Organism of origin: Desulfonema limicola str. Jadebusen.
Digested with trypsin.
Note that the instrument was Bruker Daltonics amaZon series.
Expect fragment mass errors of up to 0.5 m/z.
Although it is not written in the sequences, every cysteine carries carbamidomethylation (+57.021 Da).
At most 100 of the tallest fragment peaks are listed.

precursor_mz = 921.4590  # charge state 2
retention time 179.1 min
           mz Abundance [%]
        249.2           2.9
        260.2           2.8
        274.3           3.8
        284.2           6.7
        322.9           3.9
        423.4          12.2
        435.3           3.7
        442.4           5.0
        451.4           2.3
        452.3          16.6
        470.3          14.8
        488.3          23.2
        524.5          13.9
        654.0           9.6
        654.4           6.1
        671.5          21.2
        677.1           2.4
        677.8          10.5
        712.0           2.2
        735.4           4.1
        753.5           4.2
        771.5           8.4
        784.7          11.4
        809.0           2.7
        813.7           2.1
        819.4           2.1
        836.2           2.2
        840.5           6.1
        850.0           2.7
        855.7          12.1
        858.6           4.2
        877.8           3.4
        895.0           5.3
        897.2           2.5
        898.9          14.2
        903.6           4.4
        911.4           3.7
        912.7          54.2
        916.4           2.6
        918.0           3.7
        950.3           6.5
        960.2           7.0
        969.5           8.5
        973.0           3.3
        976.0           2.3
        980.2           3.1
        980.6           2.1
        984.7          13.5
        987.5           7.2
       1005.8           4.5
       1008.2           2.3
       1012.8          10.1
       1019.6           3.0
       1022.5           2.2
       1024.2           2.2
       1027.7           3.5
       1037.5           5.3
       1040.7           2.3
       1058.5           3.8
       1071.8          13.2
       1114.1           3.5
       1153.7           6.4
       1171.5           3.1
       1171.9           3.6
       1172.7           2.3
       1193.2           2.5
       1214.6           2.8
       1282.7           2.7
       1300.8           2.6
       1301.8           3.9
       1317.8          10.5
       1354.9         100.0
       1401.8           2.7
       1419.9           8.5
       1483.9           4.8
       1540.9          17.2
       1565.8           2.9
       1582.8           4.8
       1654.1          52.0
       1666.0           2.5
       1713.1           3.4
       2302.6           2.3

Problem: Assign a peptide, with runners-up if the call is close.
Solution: STIGEPWSEALFTYLK
Confidence: 0.99

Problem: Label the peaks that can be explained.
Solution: 274.3 = a3 | 284.2 = b3-18 | 423.4 = y3 | 470.3 = b5-18 | 488.3 = b5 | 524.5 = y4 | 654.4 = y5-17 | 671.5 = y5 | 677.8 = y11^2+ | 753.5 = b7-18 | 771.5 = b7 | 784.7 = y6 | 840.5 = b8-18 | 855.7 = y7 | 858.6 = b8 | 912.7 = p-18^2+ | 969.5 = b9-18 | 984.7 = y8 | 987.5 = b9 | 1040.7 = b10-18 | 1058.5 = b10 | 1071.8 = y9 | 1153.7 = b11-18 | 1300.8 = b12-18 | 1301.8 = b12-17 | 1354.9 = y11 | 1401.8 = b13-18 | 1419.9 = b13 | 1483.9 = y12 | 1540.9 = y13 | 1582.8 = b14 | 1654.1 = y14